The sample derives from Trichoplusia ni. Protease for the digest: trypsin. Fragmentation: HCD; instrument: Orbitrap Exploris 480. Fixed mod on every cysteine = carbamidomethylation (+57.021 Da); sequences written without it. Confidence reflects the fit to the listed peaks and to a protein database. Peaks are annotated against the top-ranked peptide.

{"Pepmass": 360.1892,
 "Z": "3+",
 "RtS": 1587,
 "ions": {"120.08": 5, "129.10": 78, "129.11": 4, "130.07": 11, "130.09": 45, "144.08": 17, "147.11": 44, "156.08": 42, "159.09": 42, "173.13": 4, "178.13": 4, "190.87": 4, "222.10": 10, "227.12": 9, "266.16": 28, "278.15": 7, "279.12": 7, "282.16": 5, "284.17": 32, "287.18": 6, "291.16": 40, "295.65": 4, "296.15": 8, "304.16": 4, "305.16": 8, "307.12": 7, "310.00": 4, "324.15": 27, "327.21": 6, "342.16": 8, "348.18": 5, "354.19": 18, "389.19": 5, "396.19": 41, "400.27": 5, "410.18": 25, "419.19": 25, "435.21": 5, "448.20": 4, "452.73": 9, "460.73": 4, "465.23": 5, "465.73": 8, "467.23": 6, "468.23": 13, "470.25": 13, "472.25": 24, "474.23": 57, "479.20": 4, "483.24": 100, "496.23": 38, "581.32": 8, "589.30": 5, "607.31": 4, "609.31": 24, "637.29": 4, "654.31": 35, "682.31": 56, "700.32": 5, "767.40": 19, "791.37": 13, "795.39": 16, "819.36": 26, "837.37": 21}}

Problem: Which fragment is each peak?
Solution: y(1)-H2O+ (129.10), y(1)-NH3+ (130.09), y(1)+ (147.11), Imm-W (159.09), a(2)+ (173.13), y(3)-NH3++ (227.12), y(2)-H2O+ (266.16), y(2)+ (284.17), b(5)-H2O++ (296.15), y(4)++ (304.16), b(5)++ (305.16), precursor-H2O+++ (354.19), y(3)+ (470.25), b(4)+ (472.25), y(7)-H2O++ (474.23), y(7)++ (483.24), internal SRDH (496.23), a(5)+ (581.32), y(4)-H2O+ (589.30), y(4)+ (607.31), b(5)+ (609.31), a(6)+ (767.40), b(6)+ (795.39)

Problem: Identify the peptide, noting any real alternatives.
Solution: ISRDHWHK
Reliability: high